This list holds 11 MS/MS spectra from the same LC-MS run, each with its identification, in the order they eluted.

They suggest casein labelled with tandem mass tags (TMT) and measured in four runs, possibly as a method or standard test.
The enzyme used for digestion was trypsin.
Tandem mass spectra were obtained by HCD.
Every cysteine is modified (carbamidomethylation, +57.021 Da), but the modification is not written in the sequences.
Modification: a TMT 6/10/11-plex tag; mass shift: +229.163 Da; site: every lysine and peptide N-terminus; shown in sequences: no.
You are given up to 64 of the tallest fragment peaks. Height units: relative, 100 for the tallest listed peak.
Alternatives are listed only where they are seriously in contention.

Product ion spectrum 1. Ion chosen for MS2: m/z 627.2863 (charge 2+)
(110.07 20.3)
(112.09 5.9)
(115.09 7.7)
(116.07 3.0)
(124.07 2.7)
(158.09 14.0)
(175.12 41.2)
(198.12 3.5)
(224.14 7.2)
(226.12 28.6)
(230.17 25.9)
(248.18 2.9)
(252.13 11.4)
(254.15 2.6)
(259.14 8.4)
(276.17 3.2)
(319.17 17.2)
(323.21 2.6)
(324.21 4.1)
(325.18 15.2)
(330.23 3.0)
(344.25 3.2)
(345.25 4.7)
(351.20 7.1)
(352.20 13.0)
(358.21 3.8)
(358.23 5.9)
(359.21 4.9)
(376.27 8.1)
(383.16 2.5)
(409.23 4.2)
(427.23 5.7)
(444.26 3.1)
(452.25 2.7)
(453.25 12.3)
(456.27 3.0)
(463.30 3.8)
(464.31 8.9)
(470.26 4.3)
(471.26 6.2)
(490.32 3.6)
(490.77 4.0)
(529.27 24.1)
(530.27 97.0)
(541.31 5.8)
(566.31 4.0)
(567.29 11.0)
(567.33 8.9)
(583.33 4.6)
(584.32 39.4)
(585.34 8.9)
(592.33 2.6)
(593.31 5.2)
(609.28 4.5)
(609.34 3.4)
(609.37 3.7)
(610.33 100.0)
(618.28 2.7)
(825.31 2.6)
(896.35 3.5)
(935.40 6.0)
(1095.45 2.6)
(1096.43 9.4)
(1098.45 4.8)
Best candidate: QASCSGDGSR
Estimated confidence: fairly confident, 90%
Mods: only the fixed ones
Neutral mass: 1252.558 Da
Ion assignments: 112.09 [R-NH3 immonium], 158.09 [y1-NH3], 175.12 [y1], 230.17 [whole tag], 319.17 [y3], 330.23 [a1], 358.23 [b1], 618.28 [precursor-H2O²⁺], 825.31 [y8], 896.35 [y9], 935.40 [b7]

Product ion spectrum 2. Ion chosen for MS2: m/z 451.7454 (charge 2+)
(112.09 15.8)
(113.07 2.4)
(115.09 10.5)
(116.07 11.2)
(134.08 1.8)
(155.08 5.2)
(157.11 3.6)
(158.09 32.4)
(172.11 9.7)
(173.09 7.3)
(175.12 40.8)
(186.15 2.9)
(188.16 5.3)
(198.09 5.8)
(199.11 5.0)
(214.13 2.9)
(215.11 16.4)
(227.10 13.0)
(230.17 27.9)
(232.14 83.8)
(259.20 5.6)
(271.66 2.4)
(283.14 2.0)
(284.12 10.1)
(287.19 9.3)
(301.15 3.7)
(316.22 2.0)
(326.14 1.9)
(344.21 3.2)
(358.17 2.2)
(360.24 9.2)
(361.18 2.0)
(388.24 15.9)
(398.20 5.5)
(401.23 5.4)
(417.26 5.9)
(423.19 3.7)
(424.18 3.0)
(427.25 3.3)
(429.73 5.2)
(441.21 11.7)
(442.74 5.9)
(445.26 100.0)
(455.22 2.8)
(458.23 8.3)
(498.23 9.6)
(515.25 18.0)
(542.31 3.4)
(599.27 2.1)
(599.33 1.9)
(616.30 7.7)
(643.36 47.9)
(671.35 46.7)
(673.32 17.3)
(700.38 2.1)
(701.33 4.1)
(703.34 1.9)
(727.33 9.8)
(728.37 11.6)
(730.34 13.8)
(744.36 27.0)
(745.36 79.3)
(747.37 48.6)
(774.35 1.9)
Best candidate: GTGPEGR
Estimated confidence: confident, 99%
Mods: only the fixed ones
Neutral mass: 901.476 Da
Ion assignments: 112.09 [R-NH3 immonium], 155.08 [int(GP)], 157.11 [y1-H2O], 158.09 [y1-NH3], 175.12 [y1], 199.11 [int(PE-CO)], 214.13 [y2-H2O], 215.11 [y2-NH3], 227.10 [int(PE)], 230.17 [whole tag], 232.14 [y2], 259.20 [a1], 284.12 [int(GPE)], 287.19 [b1], 360.24 [a2], 361.18 [y3], 388.24 [b2], 417.26 [a3], 427.25 [b3-H2O], 441.21 [y4-NH3], 442.74 [precursor-H2O²⁺], 445.26 [b3], 458.23 [y4], 498.23 [y5-NH3], 515.25 [y5], 542.31 [b4], 599.27 [y6-NH3], 616.30 [y6], 643.36 [a5], 671.35 [b5], 700.38 [a6], 728.37 [b6]

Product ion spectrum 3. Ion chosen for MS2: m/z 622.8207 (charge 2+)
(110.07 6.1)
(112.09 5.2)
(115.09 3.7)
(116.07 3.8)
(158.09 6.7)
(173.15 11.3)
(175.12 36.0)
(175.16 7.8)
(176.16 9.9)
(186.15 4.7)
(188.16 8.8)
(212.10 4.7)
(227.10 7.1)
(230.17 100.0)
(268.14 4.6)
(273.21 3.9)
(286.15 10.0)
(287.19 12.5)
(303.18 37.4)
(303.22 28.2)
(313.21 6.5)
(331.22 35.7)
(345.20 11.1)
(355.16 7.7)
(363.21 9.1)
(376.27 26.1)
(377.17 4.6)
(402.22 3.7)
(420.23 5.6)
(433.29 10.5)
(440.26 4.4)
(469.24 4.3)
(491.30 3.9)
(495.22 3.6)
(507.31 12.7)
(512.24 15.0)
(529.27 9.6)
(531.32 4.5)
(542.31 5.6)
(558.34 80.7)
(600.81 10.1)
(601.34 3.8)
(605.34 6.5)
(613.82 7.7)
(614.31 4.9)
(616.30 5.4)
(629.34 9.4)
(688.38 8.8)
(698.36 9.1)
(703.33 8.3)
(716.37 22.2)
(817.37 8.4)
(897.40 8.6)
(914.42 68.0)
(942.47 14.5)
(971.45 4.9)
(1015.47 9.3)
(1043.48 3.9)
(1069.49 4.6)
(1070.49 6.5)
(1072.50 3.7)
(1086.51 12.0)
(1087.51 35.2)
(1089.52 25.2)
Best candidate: TPNSSPEQR
Estimated confidence: confident, 99%
Mods: only the fixed ones
Neutral mass: 1243.627 Da
Ion assignments: 112.09 [R-NH3 immonium], 158.09 [y1-NH3], 175.12 [y1], 230.17 [whole tag], 286.15 [y2-NH3], 303.18 [y2], 303.22 [a1], 331.22 [b1], 355.16 [int(PEQ)], 512.24 [y4-NH3], 529.27 [y4], 542.31 [b3], 601.34 [a4], 613.82 [precursor-H2O²⁺], 614.31 [precursor-NH3²⁺], 616.30 [y5], 629.34 [b4], 688.38 [a5], 698.36 [b5-H2O], 703.33 [y6], 716.37 [b5], 817.37 [y7], 897.40 [y8-NH3], 914.42 [y8], 942.47 [b7]

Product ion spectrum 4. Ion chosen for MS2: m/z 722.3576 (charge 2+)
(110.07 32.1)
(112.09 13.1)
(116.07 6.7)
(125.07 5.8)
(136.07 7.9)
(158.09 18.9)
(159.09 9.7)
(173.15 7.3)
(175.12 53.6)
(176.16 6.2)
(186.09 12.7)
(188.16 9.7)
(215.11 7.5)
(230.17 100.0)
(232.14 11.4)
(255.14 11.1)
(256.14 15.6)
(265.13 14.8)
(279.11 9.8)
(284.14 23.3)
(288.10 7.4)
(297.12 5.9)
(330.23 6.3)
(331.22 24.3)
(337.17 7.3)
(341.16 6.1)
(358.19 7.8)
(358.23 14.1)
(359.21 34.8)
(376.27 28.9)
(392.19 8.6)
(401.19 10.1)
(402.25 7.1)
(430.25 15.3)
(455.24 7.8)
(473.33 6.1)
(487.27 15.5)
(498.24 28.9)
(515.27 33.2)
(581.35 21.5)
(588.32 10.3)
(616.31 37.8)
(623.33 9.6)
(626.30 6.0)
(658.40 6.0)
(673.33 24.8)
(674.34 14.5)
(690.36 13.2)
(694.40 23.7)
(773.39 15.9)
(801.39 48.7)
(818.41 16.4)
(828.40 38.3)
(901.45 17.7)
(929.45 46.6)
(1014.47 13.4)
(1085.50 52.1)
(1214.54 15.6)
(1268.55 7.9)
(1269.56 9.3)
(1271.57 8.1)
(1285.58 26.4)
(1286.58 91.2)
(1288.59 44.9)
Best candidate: EAGEGQQPWGR
Estimated confidence: confident, 99%
Mods: only the fixed ones
Neutral mass: 1442.701 Da
Ion assignments: 112.09 [R-NH3 immonium], 158.09 [y1-NH3], 159.09 [W immonium], 175.12 [y1], 186.09 [int(GQ)], 215.11 [y2-NH3], 230.17 [whole tag], 232.14 [y2], 256.14 [int(PW-CO)], 284.14 [int(PW)], 331.22 [a1], 341.16 [int(PWG)], 359.21 [b1], 401.19 [y3-NH3], 402.25 [a2], 430.25 [b2], 487.27 [b3], 498.24 [y4-NH3], 515.27 [y4], 588.32 [a4], 616.31 [b4], 626.30 [y5-NH3], 673.33 [b5], 773.39 [a6], 801.39 [b6], 828.40 [y7], 901.45 [a7], 929.45 [b7], 1014.47 [y9], 1085.50 [y10]

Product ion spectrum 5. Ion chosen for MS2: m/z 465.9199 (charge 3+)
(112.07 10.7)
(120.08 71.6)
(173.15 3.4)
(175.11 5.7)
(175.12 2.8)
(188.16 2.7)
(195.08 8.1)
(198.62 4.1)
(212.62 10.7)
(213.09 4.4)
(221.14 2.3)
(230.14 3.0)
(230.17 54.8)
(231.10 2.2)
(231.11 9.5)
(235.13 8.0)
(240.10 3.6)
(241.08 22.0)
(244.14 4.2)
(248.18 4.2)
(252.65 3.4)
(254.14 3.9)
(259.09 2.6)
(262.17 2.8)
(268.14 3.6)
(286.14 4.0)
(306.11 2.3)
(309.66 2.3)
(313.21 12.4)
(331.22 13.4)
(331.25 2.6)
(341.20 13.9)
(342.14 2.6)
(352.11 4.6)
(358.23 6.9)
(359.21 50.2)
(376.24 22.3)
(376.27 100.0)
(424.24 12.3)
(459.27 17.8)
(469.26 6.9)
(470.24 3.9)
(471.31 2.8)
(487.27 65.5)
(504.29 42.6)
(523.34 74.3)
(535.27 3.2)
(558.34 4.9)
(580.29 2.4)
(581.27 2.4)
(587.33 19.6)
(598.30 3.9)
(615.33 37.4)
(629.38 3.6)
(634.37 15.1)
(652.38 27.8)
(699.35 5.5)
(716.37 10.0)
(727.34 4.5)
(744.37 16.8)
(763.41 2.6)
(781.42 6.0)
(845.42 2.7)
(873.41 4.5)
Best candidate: EQQEEFK
Estimated confidence: confident, 99%
Mods: only the fixed ones
Neutral mass: 1394.738 Da
Ion assignments: 120.08 [F immonium], 230.17 [whole tag], 231.10 [int(EE-CO)], 241.08 [int(EE-H2O)], 259.09 [int(EE)], 262.17 [y2²⁺], 331.22 [a1], 359.21 [b1], 376.27 [y1], 459.27 [a2], 469.26 [b2-H2O], 470.24 [b2-NH3], 487.27 [b2], 523.34 [y2], 587.33 [a3], 598.30 [b3-NH3], 615.33 [b3], 634.37 [y3-H2O], 652.38 [y3], 716.37 [a4], 727.34 [b4-NH3], 744.37 [b4], 763.41 [y4-H2O], 781.42 [y4], 845.42 [a5], 873.41 [b5]

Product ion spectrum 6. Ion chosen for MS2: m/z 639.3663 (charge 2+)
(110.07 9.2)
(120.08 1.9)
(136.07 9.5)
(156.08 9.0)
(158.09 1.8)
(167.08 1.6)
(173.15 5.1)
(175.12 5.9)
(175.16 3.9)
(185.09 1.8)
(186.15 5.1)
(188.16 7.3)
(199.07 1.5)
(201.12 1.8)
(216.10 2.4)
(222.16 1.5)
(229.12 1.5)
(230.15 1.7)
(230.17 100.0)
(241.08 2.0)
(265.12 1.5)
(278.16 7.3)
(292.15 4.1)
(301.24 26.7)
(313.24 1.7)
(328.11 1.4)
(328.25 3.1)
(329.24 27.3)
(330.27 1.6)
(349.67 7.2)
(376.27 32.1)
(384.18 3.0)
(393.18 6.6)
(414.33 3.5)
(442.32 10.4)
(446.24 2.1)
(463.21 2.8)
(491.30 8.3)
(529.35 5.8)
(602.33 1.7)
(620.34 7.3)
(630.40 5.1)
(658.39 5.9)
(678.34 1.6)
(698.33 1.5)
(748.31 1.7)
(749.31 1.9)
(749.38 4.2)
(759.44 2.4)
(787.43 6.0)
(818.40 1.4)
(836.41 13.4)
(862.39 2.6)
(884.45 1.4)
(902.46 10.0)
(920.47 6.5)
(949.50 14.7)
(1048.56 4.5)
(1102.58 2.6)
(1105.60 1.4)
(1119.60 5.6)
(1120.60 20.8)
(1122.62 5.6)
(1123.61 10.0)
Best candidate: VLSEEDK
Estimated confidence: confident, 99%
Mods: only the fixed ones
Neutral mass: 1276.718 Da
Ion assignments: 230.17 [whole tag], 301.24 [a1], 329.24 [b1], 376.27 [y1], 414.33 [a2], 442.32 [b2], 491.30 [y2], 529.35 [b3], 602.33 [y3-H2O], 620.34 [y3], 630.40 [a4], 658.39 [b4], 749.38 [y4], 759.44 [a5], 787.43 [b5], 818.40 [y5-H2O], 836.41 [y5], 884.45 [b6-H2O], 902.46 [b6], 949.50 [y6]

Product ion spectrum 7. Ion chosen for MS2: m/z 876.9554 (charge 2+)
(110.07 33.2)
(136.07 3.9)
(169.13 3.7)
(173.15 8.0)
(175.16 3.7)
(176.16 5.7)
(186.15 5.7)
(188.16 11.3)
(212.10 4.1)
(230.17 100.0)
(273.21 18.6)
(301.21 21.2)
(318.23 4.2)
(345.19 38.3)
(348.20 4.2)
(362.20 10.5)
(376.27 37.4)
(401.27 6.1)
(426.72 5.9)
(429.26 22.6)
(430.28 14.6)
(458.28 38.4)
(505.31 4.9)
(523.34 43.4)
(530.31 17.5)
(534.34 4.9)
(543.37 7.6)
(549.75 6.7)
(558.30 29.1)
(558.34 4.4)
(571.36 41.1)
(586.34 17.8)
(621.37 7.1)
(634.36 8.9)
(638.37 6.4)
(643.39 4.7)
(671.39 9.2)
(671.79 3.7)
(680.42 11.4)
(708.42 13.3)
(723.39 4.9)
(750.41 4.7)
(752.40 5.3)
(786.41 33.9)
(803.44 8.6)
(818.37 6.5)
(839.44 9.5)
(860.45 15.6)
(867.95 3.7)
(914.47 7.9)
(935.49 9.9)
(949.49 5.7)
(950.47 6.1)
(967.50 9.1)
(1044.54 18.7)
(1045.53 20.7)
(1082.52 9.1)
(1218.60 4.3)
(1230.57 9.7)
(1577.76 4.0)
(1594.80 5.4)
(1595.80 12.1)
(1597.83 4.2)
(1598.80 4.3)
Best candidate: AQEIDQSNDFK
Estimated confidence: confident, 99%
Mods: only the fixed ones
Neutral mass: 1751.896 Da
Ion assignments: 230.17 [whole tag], 273.21 [a1], 301.21 [b1], 376.27 [y1], 401.27 [a2], 429.26 [b2], 523.34 [y2], 530.31 [a3], 558.30 [b3], 638.37 [y3], 643.39 [a4], 671.39 [b4], 752.40 [y4], 786.41 [b5], 839.44 [y5], 867.95 [precursor-H2O²⁺], 914.47 [b6], 949.49 [y6-H2O], 950.47 [y6-NH3], 967.50 [y6], 1082.52 [y7], 1230.57 [b9]

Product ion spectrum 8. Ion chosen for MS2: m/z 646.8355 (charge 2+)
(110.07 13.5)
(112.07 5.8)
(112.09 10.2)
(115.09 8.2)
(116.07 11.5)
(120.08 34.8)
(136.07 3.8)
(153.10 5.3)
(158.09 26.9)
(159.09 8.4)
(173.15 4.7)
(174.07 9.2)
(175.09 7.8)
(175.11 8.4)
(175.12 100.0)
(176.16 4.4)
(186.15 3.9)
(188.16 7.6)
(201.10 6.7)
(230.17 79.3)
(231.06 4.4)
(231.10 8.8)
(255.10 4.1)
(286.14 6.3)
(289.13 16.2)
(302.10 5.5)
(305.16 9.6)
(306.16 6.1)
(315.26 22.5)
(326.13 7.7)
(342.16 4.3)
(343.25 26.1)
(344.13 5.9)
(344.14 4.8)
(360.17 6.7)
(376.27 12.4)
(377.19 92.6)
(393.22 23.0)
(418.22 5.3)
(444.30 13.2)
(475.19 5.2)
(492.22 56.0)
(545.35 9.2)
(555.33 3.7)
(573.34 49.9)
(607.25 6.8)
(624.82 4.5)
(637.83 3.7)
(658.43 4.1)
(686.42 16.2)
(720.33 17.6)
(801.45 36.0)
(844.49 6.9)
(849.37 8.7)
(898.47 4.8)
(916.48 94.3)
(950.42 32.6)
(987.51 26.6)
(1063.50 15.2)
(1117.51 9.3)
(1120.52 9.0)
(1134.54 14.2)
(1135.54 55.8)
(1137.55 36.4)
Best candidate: LTEIDDAMR
Estimated confidence: confident, 99%
Mods: only the fixed ones
Neutral mass: 1291.656 Da
Ion assignments: 112.09 [R-NH3 immonium], 158.09 [y1-NH3], 175.12 [y1], 230.17 [whole tag], 231.06 [int(DD)], 231.10 [int(TE)], 289.13 [y2-NH3], 302.10 [int(DDA)], 306.16 [y2], 315.26 [a1], 343.25 [b1], 344.14 [int(IDD)], 360.17 [y3-NH3], 377.19 [y3], 444.30 [b2], 475.19 [y4-NH3], 492.22 [y4], 545.35 [a3], 555.33 [b3-H2O], 573.34 [b3], 607.25 [y5], 637.83 [precursor-H2O²⁺], 658.43 [a4], 686.42 [b4], 720.33 [y6], 801.45 [b5], 849.37 [y7], 898.47 [b6-H2O], 916.48 [b6], 950.42 [y8], 987.51 [b7]

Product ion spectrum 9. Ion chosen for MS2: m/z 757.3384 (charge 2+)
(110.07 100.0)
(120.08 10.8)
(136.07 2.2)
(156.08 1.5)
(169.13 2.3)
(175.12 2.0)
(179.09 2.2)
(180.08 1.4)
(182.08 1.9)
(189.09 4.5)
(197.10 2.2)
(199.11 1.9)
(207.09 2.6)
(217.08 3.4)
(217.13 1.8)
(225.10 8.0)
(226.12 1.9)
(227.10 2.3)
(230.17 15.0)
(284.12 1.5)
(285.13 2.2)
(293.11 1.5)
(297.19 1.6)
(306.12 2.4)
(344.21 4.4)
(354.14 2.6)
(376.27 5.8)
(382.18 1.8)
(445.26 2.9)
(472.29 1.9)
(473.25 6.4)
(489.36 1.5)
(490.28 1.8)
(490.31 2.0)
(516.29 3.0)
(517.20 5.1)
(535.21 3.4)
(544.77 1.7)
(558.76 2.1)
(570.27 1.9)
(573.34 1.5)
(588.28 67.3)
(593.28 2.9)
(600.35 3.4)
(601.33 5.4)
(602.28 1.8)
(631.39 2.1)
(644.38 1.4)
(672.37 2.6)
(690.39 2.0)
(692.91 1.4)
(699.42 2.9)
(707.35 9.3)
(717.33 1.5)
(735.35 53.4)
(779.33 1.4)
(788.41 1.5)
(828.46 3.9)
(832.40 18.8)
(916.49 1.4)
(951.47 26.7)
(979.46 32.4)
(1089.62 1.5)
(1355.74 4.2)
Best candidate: NEDFPFHSEY
Estimated confidence: confident, 99%
Mods: only the fixed ones
Neutral mass: 1512.662 Da
Ion assignments: 110.07 [H immonium], 120.08 [F immonium], 136.07 [Y immonium], 182.08 [y1], 189.09 [int(SE-CO)], 197.10 [int(HS-CO)], 207.09 [int(HS-H2O)], 217.08 [int(SE)], 225.10 [int(HS)], 230.17 [whole tag], 285.13 [int(FH)], 293.11 [y2-H2O], 344.21 [b1], 354.14 [int(HSE)], 382.18 [int(PFH)], 445.26 [a2], 473.25 [b2], 517.20 [y4-H2O], 535.21 [y4], 558.76 [b7²⁺], 570.27 [b3-H2O], 588.28 [b3], 593.28 [b8-H2O²⁺], 602.28 [b8²⁺], 707.35 [a4], 717.33 [b4-H2O], 735.35 [b4], 779.33 [y6], 832.40 [b5], 951.47 [a6], 979.46 [b6]
Apparently also in the isolation window: QLEVEPEGLEPEAENK, 3+, precursor 757.07. Ions: 376.27 [y1], 490.31 [y2], 600.35 [b3], 690.39 [y4], 699.42 [b4], 828.46 [b5], 916.49 [y6]

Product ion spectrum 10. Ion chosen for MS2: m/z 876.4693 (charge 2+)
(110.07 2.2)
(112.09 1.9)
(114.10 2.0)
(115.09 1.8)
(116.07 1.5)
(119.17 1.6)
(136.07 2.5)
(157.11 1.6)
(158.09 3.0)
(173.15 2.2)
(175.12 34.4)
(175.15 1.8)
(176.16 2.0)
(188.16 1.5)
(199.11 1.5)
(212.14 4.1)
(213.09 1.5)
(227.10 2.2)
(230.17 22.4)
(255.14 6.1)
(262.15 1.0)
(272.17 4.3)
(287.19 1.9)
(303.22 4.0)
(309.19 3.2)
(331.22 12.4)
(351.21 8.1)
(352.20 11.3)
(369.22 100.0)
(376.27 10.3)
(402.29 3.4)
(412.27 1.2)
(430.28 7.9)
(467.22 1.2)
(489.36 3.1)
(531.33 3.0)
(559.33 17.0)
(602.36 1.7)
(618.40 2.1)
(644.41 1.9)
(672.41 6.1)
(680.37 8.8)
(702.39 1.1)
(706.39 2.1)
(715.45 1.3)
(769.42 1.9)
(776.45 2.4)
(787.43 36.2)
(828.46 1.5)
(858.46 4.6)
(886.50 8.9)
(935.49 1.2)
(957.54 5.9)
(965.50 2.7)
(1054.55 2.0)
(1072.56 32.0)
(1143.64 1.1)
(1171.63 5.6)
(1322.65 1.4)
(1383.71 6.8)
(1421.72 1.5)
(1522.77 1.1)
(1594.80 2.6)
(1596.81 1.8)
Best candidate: TVELDVADVPDPPR
Estimated confidence: confident, 99%
Mods: only the fixed ones
Neutral mass: 1750.924 Da
Ion assignments: 112.09 [R-NH3 immonium], 157.11 [y1-H2O], 158.09 [y1-NH3], 175.12 [y1], 213.09 [int(PD)], 230.17 [whole tag], 255.14 [y2-NH3], 272.17 [y2], 303.22 [a1], 331.22 [b1], 351.21 [y3-H2O], 352.20 [y3-NH3], 369.22 [y3], 402.29 [a2], 412.27 [b2-H2O], 430.28 [b2], 467.22 [y4-NH3], 531.33 [a3], 559.33 [b3], 644.41 [a4], 672.41 [b4], 680.37 [y6], 769.42 [b5-H2O], 787.43 [b5], 886.50 [b6], 957.54 [b7], 965.50 [y9], 1054.55 [b8-H2O], 1072.56 [b8], 1143.64 [a9], 1171.63 [b9], 1322.65 [y12], 1383.71 [b11], 1421.72 [y13]

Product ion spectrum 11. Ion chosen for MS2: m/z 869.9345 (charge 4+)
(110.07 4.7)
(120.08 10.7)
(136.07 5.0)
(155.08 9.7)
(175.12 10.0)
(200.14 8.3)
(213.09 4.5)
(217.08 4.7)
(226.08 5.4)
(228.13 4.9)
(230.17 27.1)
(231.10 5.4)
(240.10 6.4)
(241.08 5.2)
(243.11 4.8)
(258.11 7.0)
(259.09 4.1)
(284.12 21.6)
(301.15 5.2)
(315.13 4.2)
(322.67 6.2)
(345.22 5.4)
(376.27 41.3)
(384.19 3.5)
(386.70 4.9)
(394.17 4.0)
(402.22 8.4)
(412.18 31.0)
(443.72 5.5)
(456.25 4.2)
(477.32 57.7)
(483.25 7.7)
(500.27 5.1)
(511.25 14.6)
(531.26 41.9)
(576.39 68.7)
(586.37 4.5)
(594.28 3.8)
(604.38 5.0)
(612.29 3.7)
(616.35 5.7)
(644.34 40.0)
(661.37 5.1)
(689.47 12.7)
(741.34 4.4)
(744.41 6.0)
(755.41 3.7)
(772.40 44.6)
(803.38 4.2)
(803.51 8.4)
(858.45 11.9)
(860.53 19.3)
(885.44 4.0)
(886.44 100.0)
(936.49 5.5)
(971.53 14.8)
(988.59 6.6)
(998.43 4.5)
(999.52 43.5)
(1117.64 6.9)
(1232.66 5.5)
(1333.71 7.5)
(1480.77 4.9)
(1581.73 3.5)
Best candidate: GDELQNIPGEQVTEEQFTDEQGNIVTK
Estimated confidence: confident, 99%
Mods: only the fixed ones
Neutral mass: 3475.709 Da
Ion assignments: 120.08 [F immonium], 155.08 [int(PG)], 200.14 [int(NI-CO)], 213.09 [int(TE-H2O)], 217.08 [int(TD)], 228.13 [int(NI)], 230.17 [whole tag], 231.10 [int(TE)], 240.10 [int(EQ-H2O)], 241.08 [int(EE-H2O)], 243.11 [int(QN)], 258.11 [int(EQ)], 259.09 [int(EE)], 284.12 [int(PGE)], 315.13 [int(GEQ)], 376.27 [y1], 402.22 [b2], 412.18 [int(PGEQ)], 477.32 [y2], 511.25 [int(PGEQV)], 531.26 [b3], 576.39 [y3], 612.29 [int(PGEQVT)], 616.35 [a4], 644.34 [b4], 689.47 [y4], 744.41 [a5], 772.40 [b5], 803.51 [y5], 858.45 [a6], 860.53 [y6], 886.44 [b6], 971.53 [a7], 988.59 [y7], 999.52 [b7], 1117.64 [y8], 1232.66 [y9], 1333.71 [y10], 1480.77 [y11]